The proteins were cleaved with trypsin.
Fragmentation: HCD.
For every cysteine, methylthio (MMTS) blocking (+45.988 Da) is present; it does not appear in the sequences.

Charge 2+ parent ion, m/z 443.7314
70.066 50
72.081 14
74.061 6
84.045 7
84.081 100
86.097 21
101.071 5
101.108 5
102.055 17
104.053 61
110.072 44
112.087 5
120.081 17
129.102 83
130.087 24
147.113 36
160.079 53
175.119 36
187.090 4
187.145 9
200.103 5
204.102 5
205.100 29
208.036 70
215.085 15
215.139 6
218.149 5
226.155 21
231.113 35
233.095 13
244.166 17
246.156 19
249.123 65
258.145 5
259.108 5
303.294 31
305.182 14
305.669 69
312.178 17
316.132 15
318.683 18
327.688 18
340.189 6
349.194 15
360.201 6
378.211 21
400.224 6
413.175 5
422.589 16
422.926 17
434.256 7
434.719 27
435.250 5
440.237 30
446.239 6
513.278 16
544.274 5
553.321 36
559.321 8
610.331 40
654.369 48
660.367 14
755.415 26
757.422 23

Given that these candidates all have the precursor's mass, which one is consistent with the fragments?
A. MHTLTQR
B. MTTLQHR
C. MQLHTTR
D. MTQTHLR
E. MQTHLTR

Answer B: MTTLQHR. Counting the matched b and y ions gives 3 for A, 9 for B, 3 for C, 6 for D and 3 for E.

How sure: near certain, 99%
Ions assigned: 104.053 -> M immonium, 654.369 -> y5, 110.072 -> H immonium, 175.119 -> y1, 553.321 -> y4, 440.237 -> y3, 205.100 -> a2, 755.415 -> y6, 378.211 -> y6^2, 86.097 -> L/I immonium, 327.688 -> y5^2, 318.683 -> y5-H2O^2, 312.178 -> y2, 316.132 -> b3-H2O, 215.085 -> b2-H2O, 233.095 -> b2, 84.045 -> Q-NH3 immonium, 74.061 -> T immonium, 101.071 -> Q immonium, 112.087 -> R-NH3 immonium